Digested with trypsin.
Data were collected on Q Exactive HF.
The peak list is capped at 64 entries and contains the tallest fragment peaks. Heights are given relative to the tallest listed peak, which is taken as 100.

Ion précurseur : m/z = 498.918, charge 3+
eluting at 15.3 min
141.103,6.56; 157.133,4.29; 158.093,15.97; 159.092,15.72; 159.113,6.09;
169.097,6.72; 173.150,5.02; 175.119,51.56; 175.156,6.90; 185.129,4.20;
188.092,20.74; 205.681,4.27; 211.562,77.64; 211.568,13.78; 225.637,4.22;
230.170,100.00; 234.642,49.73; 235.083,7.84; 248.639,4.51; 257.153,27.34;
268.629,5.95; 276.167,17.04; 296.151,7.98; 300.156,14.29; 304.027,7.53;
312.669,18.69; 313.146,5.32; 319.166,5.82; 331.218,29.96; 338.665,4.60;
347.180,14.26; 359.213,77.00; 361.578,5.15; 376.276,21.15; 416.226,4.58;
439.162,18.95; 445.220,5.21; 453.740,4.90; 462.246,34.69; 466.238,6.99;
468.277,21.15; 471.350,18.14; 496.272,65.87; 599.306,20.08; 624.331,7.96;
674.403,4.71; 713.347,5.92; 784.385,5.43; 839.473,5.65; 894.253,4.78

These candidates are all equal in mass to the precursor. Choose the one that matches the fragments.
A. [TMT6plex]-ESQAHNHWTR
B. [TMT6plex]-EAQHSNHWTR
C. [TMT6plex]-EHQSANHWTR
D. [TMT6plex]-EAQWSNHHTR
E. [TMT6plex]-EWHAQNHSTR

[TMT6plex]-EHQSANHWTR, choice C. Matched fragment ions of the b and y series: 7 for A, 7 for B, 12 for C, 3 for D and 3 for E.

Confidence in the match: 99%
Explained peaks:
175.119  y1+
276.167  y2+
462.246  y3+
599.306  y4+
300.156  y4++
713.347  y5+
784.385  y6+
359.213  b1+
496.272  b2+
248.639  b2++
624.331  b3+
312.669  b3++
158.093  y1-NH3+
445.220  y3-NH3+
347.180  b4-H2O++
331.218  a1+
468.277  a2+
159.092  Imm-W
230.170  intact tag